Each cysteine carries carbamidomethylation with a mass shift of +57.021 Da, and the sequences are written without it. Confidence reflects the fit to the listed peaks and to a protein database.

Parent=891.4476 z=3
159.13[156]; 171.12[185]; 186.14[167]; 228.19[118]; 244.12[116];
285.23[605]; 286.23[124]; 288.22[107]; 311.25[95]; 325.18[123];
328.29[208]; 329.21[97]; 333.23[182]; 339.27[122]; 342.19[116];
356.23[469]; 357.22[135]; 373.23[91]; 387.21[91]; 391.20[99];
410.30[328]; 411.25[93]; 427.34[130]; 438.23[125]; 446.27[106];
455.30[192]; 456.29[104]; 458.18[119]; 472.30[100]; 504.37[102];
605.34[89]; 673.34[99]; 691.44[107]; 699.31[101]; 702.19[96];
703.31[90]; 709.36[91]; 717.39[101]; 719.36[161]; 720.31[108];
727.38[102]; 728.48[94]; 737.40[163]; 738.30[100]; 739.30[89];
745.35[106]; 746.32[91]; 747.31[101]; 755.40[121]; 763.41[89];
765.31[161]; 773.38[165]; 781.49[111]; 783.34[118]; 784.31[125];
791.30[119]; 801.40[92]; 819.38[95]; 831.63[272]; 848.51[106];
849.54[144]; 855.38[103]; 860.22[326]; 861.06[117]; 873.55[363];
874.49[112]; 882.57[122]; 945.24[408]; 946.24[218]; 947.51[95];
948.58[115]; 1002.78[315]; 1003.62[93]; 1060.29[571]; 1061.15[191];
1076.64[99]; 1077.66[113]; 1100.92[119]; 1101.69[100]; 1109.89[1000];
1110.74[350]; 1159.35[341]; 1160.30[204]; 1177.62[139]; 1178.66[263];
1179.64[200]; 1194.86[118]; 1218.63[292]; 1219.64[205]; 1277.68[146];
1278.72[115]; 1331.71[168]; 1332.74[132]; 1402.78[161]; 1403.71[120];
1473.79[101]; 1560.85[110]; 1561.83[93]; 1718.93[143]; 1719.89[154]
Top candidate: GLNAVVDDGIGTSAALGNTDNRDLWK
Probability: 99%
PTMs: none; Precursor error: +0.3 ppm; Bond coverage: 17 of 25; Taxon: Trypanosoma brucei; Order not fixed by the main ion series: G1-L2, G9-I10, G17-N21, R22-D23, W25-K26
Explained peaks: 159.13: imm W, 171.12: b2, 285.23: b3, 333.23: y2, 356.23: b4, 357.22: b4 M+1, 427.34: a5, 438.23: b5-NH3, 446.27: y3, 455.30: b5, 717.39: y5, 737.40: y13^2+, 831.63: y15^2+, 860.22: y16^2+, 945.24: y18^2+, 1002.78: y19^2+, 1060.29: y20^2+, 1109.89: y21^2+, 1159.35: y22^2+, 1194.86: y23^2+, 1218.63: y10, 1219.64: y10 M+1, 1331.71: y11, 1332.74: y11 M+1, 1402.78: y12, 1403.71: y12 M+1, 1473.79: y13, 1560.85: y14, 1561.83: y14 M+1, 1718.93: y16, 1719.89: y16 M+1

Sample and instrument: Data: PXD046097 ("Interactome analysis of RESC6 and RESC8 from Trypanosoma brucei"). organism=Trypanosoma brucei. Proteins were proteolysed with trypsin. Spectra from Orbitrap Fusion Lumos, fragmentation method HCD. Fragments were measured at unit resolution, so match them within 0.5 m/z.